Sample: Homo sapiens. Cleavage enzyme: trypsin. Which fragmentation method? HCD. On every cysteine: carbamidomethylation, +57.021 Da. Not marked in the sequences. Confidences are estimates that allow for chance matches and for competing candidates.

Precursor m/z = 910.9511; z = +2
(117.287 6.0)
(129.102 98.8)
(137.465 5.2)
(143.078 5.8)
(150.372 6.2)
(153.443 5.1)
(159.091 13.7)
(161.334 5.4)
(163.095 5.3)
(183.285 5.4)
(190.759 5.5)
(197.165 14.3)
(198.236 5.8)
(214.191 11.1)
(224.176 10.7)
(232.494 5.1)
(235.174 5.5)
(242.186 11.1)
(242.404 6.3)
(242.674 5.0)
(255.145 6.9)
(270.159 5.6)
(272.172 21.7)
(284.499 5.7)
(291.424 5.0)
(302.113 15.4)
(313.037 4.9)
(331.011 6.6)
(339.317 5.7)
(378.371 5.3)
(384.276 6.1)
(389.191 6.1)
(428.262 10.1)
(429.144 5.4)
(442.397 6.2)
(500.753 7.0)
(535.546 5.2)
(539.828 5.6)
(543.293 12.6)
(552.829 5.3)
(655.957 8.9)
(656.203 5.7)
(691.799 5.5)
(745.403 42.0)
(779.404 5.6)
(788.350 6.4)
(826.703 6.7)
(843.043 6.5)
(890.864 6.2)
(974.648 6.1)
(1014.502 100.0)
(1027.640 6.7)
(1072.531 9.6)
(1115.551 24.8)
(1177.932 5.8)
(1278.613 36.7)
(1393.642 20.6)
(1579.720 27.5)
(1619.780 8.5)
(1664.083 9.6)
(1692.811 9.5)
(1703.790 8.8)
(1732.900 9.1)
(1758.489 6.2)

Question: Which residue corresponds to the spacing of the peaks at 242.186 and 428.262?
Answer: A residue mass of 186.079, that of tryptophan (W), matches the observed gap of 186.076.

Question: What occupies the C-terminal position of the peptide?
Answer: R (arginine).

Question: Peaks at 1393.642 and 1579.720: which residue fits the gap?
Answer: The difference is 186.078, which corresponds to tryptophan (W), residue mass 186.079.

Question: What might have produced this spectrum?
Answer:
#1 KIWDYTPGDCSILPR - high, 99%

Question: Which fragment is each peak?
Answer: y2 +PR (272.172); y6 (745.403); y9 +PGD (1014.502); y10 +T (1115.551); y11 +Y (1278.613); y12 +D (1393.642); y13 +W (1579.720); y14 +I (1692.811); b2 +KI (242.186); b3 +W (428.262); b4 +D (543.293); y2-NH3 (255.145); b2-H2O (224.176); a2 (214.191); int. WD (302.113); Imm-W (159.091)

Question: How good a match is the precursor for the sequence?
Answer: With a calculated m/z of 910.9536, the error comes to -2.8 ppm.

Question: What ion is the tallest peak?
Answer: The peak at m/z 1014.502 comes from y9, that is, the last 9 residues (PGDCSILPR), charge 1+.

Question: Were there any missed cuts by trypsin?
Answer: Uncut after K1; total 1.

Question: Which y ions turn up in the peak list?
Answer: y2, y6, y9, y10, y11, y12, y13 and y14.